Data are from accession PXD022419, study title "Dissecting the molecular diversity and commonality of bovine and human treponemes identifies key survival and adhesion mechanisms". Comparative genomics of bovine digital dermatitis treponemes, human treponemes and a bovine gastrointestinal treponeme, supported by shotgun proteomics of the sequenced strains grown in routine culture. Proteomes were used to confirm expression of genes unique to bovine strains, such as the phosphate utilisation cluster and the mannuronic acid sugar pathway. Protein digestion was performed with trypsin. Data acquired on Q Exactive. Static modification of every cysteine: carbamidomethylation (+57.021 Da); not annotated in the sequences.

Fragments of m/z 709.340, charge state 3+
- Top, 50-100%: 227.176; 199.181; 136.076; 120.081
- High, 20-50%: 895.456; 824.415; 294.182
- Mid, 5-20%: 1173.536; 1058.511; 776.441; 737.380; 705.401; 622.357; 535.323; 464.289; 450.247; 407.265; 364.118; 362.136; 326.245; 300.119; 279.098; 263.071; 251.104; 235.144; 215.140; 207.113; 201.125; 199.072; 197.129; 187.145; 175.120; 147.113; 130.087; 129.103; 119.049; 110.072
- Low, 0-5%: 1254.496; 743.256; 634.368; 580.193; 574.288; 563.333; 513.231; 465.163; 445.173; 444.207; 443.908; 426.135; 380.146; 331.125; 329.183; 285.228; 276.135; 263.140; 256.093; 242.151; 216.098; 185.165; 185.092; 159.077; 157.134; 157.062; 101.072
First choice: IIVYDTTM[+15.9949]DYASDSAGLFK
Confidence: 99%
Modifications: oxidation on M8; Chemical formula: C95H144N20O33S; Calculated mass: 2124.9925 Da; Matched intensity: 77%; Cleavages seen: 13 of 18; Protein match: ABC transporter substrate-binding protein PnrA-like domain-containing protein (HMPREF9195_01189, A0AA87NRV4); Protein positions: 115-133; Neutral mass: 2124.998 Da; Order taken from the database: Y4-M8
Assigned peaks: 136.076 (imm Y), 199.181 (a2), 227.176 (b2), 120.081 (imm F), 824.415 (y8), 895.456 (y9), 294.182 (y2), 147.113 (y1), 622.357 (y6), 464.289 (y4), 129.103 (y1-H2O), 737.380 (y7), 279.098 (int(YD)), 251.104 (int(YD-CO)), 263.071 (int(M[+15.9949]D)), 364.118 (int(TM[+15.9949]D)), 130.087 (y1-NH3), 326.245 (b3), 235.144 (int(VY-CO)), 1173.536 (y11), 1058.511 (y10), 362.136 (int(YDT-H2O)), 407.265 (y3), 535.323 (y5), 263.140 (int(VY)), 159.077 (int(AS)), 329.183 (int(SAGL)), 331.125 (int(DSAG)), 426.135 (int(M[+15.9949]DY)), 242.151 (int(AGL)), 380.146 (int(YDT)), 216.098 (int(SAG)), 465.163 (int(DTTM[+15.9949]))
Another precursor seems to contribute: ITINDGQTHPVDSSDMAFQAAAIGAFR, 4+, precursor 709.10. Ions: 175.120 (y1), 215.140 (b2), 450.247 (y4), 563.333 (y5), 634.368 (y6), 705.401 (y7), 776.441 (y8)